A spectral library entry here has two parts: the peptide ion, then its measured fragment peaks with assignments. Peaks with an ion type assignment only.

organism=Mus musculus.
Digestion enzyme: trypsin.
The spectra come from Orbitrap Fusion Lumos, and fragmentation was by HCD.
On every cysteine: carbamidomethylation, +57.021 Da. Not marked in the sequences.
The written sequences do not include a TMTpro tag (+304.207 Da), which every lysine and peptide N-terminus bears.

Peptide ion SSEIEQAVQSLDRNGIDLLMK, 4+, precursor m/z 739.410
102.05 6 imm(E)
240.10 9 internal-EQ-H2O
258.11 9 internal-EQ
305.21 7 whole tag
451.32 65 y1
582.36 100 y2
608.32 41 b3
695.45 23 y3
721.40 42 b4
808.53 6 y4
839.98 11 y12++
850.45 28 b5
895.49 8 y13-NH3++
904.01 14 y13++
923.56 7 y5
931.48 6 b14++
953.55 8 y14++
959.99 23 b15++
978.51 10 b6
1016.54 5 b16++
1049.55 13 b7
1065.54 12 b17-NH3++
1074.05 99 b17++
1130.59 18 b18++
1148.61 6 b8
Reliability: 99%

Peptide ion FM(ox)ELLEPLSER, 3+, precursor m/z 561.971
102.05 10 imm(E)
120.08 12 imm(F)
175.12 22 y1
305.21 14 whole tag
391.19 11 y3
452.28 36 b1
504.28 11 y4
599.32 21 b2
601.33 100 y5
664.37 20 b3-CH4SO
712.37 7 y6-H2O
728.36 98 b3
813.46 7 a4
841.45 23 b4
843.45 34 y7
956.54 8 y8
Reliability: 99%

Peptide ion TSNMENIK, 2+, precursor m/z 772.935
305.21 32 whole tag
406.26 26 b1
451.32 100 y1
564.41 39 y2
607.34 38 b3
678.45 32 y3
710.39 16 a4
738.38 38 b4
764.43 12 prec-NH3++
807.49 27 y4
867.42 48 b5
938.53 19 y5
964.43 11 b6-NH3
981.46 85 b6
1094.55 48 b7
1139.60 19 y7
Reliability: 99%

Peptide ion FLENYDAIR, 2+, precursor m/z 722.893
136.08 12 imm(Y)
158.09 7 y1-NH3
175.12 48 y1
271.18 7 y2-NH3
288.20 5 y2
305.21 12 whole tag
342.21 5 y3-NH3
359.24 100 y3
424.29 11 a1
452.28 28 b1
457.24 5 y4-NH3
474.27 6 y4
565.37 21 b2
637.33 5 y5
694.41 23 b3
734.35 7 y6-NH3
751.37 27 y6
808.45 25 b4
880.42 9 y7
971.52 5 b5
993.50 16 y8
1086.54 32 b6
1140.56 10 b7-NH3
1157.58 15 b7
Reliability: 99%

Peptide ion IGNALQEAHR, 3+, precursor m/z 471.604
101.07 7 imm(Q)
110.07 21 imm(H)
175.12 31 y1
305.21 9 whole tag
311.66 8 y5-H2O++
312.15 8 y5-NH3++
312.18 8 y2
383.22 27 y3
390.30 7 a1
418.30 28 b1
475.32 28 b2
512.26 35 y4
561.37 8 a3
589.36 100 b3
622.31 11 y5-H2O
623.29 26 y5-NH3
632.41 21 a4
640.32 67 y5
660.40 74 b4
753.40 16 y6
773.49 9 b5
Reliability: 99%